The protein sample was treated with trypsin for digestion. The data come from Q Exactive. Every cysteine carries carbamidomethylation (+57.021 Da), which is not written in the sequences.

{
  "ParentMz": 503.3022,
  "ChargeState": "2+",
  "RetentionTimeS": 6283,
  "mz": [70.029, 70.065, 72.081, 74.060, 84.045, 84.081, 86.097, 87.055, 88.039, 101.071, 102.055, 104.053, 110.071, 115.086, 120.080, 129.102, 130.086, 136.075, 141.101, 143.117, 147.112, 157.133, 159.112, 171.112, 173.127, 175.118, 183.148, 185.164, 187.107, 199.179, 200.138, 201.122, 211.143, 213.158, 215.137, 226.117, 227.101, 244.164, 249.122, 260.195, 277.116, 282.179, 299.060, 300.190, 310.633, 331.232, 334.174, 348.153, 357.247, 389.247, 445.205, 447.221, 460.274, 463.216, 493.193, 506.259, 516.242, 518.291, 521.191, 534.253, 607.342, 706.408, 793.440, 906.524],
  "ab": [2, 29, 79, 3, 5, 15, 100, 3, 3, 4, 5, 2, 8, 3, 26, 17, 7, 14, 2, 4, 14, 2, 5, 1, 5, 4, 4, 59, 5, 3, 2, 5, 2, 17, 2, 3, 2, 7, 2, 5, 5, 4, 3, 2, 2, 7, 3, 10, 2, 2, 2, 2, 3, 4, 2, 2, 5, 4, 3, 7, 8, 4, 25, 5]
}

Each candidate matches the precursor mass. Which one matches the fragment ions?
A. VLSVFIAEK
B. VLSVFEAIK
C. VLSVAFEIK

B; VLSVFEAIK. b and y ions matched to peaks: 8 for A, 10 for B and 8 for C.

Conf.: very high
Identified fragments:
ion	m/z
immonium V	72.081
immonium E-H2O	84.045
immonium K-NH3	84.081
immonium L/I	86.097
immonium E	102.055
immonium F	120.080
y1-H2O	129.102
y1-NH3	130.086
y1	147.112
internal SV-CO	159.112
internal LS-CO	173.127
a2	185.164
internal SV	187.107
internal LS	201.122
b2	213.158
internal FE-CO	249.122
y2	260.195
internal FE	277.116
b3-H2O	282.179
b3	300.190
y3	331.232
internal SVF	334.174
internal FEA	348.153
internal VFEA	447.221
y4	460.274
internal SVFE	463.216
y5	607.342
y6	706.408
y7	793.440
y8	906.524